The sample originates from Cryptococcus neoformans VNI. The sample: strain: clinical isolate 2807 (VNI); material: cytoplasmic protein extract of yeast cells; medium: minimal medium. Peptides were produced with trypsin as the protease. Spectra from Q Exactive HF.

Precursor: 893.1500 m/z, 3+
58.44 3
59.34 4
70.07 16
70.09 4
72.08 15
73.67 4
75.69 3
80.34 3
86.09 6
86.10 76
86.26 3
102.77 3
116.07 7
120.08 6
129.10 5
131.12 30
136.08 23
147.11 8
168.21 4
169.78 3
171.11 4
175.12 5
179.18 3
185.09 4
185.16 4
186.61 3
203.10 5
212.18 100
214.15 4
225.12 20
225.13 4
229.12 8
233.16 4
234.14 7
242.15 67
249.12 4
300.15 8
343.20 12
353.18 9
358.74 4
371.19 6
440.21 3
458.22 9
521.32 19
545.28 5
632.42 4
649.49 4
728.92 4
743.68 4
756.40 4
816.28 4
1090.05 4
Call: LQTDGTENHLILWDLRPIGLTGSK, probability 90%
Calculated monoisotopic mass: 2676.4235 Da
Bond coverage: 6 of 23
Protein's organism: Cryptococcus neoformans
Measured neutral mass: 2676.428 Da
Order not fixed by the main ion series: L1-Q2, G5-D14, L15-G22
Annotated peaks: 86.10 L/I immonium, 242.15 b2, 225.12 b2-NH3, 521.32 y10^2, 70.07 P immonium, 343.20 b3, 458.22 b4, 147.11 y1, 229.12 DL internal, 234.14 y2, 129.10 y1-H2O, 214.15 a2, 171.11 IG internal, 440.21 b4-H2O